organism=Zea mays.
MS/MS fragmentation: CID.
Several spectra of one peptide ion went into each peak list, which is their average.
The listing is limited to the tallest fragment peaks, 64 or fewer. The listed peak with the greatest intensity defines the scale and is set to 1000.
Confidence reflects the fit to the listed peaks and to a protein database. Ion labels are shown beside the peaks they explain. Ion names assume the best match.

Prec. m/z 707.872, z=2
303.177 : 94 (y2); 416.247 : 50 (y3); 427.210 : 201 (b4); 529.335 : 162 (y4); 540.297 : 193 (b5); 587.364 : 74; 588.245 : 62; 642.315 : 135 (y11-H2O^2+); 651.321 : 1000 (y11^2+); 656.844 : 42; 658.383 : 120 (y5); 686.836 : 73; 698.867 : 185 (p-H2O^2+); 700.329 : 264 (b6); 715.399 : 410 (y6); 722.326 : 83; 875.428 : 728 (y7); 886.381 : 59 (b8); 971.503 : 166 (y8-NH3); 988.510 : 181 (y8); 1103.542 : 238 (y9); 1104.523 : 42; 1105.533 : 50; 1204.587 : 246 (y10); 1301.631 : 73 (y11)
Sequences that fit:
#1 LPTDLC[Carbamidomethyl]GEIIQR, probability 0.99
Mods: carbamidomethylation on C6; Formula: C60H103N17O20S; Intensity explained: 91%; Stretches of unproven order: Q11-R12